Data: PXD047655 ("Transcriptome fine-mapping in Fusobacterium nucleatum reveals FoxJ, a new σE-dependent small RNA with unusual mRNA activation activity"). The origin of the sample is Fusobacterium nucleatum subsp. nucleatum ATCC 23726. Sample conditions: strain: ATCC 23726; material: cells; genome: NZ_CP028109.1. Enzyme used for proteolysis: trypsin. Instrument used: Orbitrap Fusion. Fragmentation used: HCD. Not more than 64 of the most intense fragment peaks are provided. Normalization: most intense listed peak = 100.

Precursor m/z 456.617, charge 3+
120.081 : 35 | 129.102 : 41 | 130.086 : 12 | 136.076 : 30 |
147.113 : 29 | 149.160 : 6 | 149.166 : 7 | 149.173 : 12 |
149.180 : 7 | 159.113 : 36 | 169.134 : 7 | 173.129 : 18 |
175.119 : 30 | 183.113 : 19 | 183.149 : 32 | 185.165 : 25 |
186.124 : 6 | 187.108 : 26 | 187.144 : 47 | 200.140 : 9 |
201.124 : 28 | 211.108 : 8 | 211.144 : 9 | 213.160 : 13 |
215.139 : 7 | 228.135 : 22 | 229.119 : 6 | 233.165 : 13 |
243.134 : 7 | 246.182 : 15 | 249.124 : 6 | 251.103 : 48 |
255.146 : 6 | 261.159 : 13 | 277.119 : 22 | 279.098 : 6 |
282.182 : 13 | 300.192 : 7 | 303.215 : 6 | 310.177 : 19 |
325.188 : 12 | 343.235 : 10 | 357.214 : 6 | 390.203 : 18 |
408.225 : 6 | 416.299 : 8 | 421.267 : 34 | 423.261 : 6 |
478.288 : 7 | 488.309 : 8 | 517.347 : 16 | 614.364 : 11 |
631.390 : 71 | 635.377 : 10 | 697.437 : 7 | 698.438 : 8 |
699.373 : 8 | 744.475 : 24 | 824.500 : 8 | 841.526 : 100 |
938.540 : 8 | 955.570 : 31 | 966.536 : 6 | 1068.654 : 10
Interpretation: ISVLNPINTLKR
Est. probability: 0.99
Elemental formula: C61H110N18O17 | Monoisotopic mass: 1366.8296 Da | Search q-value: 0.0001 | Order taken from the database: I1-S2
Peaks accounted for:
120.081 : 35 "?" | 129.102 : 41 "?" | 130.086 : 12 "?" | 136.076 : 30 "?" |
147.113 : 29 "?" | 149.160 : 6 "?" | 149.166 : 7 "?" | 149.173 : 12 "?" |
149.180 : 7 "?" | 159.113 : 36 "int(SV-CO)" | 169.134 : 7 "?" | 173.129 : 18 "a_2" |
175.119 : 30 "y_1" | 183.113 : 19 "b_2-H2O" | 183.149 : 32 "int(PI-CO)" | 185.165 : 25 "int(VL-CO)" |
186.124 : 6 "?" | 187.108 : 26 "int(SV)" | 187.144 : 47 "int(TL-CO)" | 200.140 : 9 "y_3-NH3++" |
201.124 : 28 "b_2" | 211.108 : 8 "?" | 211.144 : 9 "int(PI)" | 213.160 : 13 "int(VL)" |
215.139 : 7 "int(TL)" | 228.135 : 22 "int(LN)" | 229.119 : 6 "?" | 233.165 : 13 "?" |
243.134 : 7 "?" | 246.182 : 15 "?" | 249.124 : 6 "?" | 251.103 : 48 "?" |
255.146 : 6 "?" | 261.159 : 13 "?" | 277.119 : 22 "?" | 279.098 : 6 "?" |
282.182 : 13 "b_3-H2O" | 300.192 : 7 "b_3" | 303.215 : 6 "y_2" | 310.177 : 19 "?" |
325.188 : 12 "int(LNP)" | 343.235 : 10 "int(TLK)" | 357.214 : 6 "?" | 390.203 : 18 "?" |
408.225 : 6 "?" | 416.299 : 8 "y_3" | 421.267 : 34 "y_7++" | 423.261 : 6 "?" |
478.288 : 7 "y_8++" | 488.309 : 8 "?" | 517.347 : 16 "y_4" | 614.364 : 11 "y_5-NH3" |
631.390 : 71 "y_5" | 635.377 : 10 "?" | 697.437 : 7 "?" | 698.438 : 8 "?" |
699.373 : 8 "?" | 744.475 : 24 "y_6" | 824.500 : 8 "y_7-NH3" | 841.526 : 100 "y_7" |
938.540 : 8 "y_8-NH3" | 955.570 : 31 "y_8" | 966.536 : 6 "?" | 1068.654 : 10 "y_9"